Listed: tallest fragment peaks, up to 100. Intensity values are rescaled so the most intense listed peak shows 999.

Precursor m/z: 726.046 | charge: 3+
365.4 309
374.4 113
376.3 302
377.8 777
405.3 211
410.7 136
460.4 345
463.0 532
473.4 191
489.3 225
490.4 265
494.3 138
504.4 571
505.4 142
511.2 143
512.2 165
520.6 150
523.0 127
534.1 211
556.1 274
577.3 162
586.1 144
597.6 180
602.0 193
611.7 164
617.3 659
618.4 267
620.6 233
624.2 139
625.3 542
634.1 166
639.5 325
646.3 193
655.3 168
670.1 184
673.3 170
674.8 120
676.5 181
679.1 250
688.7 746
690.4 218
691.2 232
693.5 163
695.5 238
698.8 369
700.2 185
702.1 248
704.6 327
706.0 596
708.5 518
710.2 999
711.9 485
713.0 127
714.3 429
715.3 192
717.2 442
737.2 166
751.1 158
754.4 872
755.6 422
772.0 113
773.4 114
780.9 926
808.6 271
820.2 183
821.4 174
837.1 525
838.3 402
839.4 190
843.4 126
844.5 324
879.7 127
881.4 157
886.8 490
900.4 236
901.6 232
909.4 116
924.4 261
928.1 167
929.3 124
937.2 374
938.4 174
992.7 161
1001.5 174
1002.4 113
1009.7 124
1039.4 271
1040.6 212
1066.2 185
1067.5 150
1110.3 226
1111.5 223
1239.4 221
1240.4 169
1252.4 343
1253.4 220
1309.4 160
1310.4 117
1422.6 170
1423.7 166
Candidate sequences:
1) [+229.1629]-FLSC[+57.0215]TVEADGIHLVTER (confident, 99%)
Mods: a TMT 6/10/11-plex tag on the N-terminus and carbamidomethylation on C4
Formula: C92[13C]4H155N24[15N]O30S
Explained intensity: 38%
Cleavages seen: 14 of 16
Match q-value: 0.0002
From protein: Protein-associating with the carboxyl-terminal domain of ezrin (SCYL3, Q8IZE3)
Ions assigned:
ion	m/z
y6²⁺	377.8
y3	405.3
y8²⁺	463.0
b2	490.4
y4	504.4
y4 13C	505.4
b3	577.3
y5	617.3
y5 13C	618.4
b10²⁺	655.3
y12²⁺	670.1
b11²⁺	711.9
b4	737.2
y6	754.4
b12²⁺	780.9
b13²⁺	837.1
b14²⁺	886.8
y16²⁺	900.4
y8	924.4
b15²⁺ or b6	937.2
b16²⁺	1001.5
y9	1039.4
y11	1239.4
y11 13C	1240.4
b9	1252.4
b9 13C	1253.4
b10	1309.4
b10 13C	1310.4
b11	1422.6
b11 13C	1423.7

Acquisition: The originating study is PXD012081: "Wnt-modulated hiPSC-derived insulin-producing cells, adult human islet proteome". Sample species: Homo sapiens. Recorded for this sample: run type: fraction series; material: hiPSC-derived pancreatic endocrine cells and adult pancreatic islets (mixed in TMT pool); extract: basic pH reversed-phase peptide fraction. Proteins were digested with trypsin. The mass spectrometer used was Orbitrap Fusion, with CID as the fragmentation method. Low-resolution MS/MS; allow 0.5 m/z on fragment masses.